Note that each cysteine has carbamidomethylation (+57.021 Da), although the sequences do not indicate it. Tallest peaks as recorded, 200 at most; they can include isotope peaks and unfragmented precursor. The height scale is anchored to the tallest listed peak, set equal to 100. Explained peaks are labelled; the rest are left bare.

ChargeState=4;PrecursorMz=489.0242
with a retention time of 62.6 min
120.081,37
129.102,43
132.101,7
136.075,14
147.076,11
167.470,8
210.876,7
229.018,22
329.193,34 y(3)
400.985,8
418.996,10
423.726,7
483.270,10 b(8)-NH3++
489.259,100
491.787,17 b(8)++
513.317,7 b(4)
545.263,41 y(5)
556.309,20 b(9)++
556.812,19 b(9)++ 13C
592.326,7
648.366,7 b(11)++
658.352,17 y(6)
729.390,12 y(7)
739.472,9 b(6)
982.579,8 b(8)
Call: KRVELLQDELALSEPRG
Confidence in the match: almost certain, 99%
Modifications: none; Precursor error: -0.7 ppm; Explained intensity: 42%; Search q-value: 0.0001; From protein: Protein phosphatase 1 regulatory subunit 21 (PPP1R21, Q6ZMI0); Order not fixed by the main ion series: K1-E4, Q7-D8, S13-E14, P15-G17

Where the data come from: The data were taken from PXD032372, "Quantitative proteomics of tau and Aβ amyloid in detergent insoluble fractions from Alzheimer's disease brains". The sample comes from Homo sapiens. Sample details: material: frontal cortex; clinical group: Alzheimer's disease. The digesting enzyme was Lys-N. Fragmentation: HCD; instrument: Orbitrap Eclipse.